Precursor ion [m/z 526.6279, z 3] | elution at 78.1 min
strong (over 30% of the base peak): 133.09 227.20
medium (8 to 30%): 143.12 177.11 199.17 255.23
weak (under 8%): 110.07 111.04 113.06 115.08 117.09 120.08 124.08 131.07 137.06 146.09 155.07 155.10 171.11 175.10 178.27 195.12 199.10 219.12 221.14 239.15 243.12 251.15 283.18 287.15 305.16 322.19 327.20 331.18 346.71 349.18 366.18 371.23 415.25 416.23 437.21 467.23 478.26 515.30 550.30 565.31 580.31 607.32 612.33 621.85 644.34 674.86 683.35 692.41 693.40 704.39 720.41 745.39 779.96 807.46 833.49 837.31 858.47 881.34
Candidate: GLALHDILTEVHLF
P(correct): 98%
PTMs: none | Molecular formula: C74H116N18O20 | Monoisotopic mass: 1576.8613 Da | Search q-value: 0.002 | Organism: Mus musculus | Termini: one end was not made by the enzyme | Order not fixed by the main ion series: G1-L2, A3-L4, H5-D6, H12-F14
Peak labels:
* 416.23 = y3+
* 515.30 = y4+
* 644.34 = y5+
* 745.39 = y6+
* 858.47 = y7+
* 612.33 = y10++
* 704.39 = y12++
* 171.11 = b2+
* 607.32 = b6+
* 720.41 = b7+
* 833.49 = b8+
* 143.12 = a2+
* 692.41 = a7+
* 110.07 = imm(H)
* 120.08 = imm(F)

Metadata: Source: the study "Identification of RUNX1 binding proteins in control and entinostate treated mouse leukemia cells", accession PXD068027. The specimen is from Mus musculus. The enzyme used for digestion was trypsin. MS instrument: Orbitrap Fusion Lumos | fragmentation: HCD.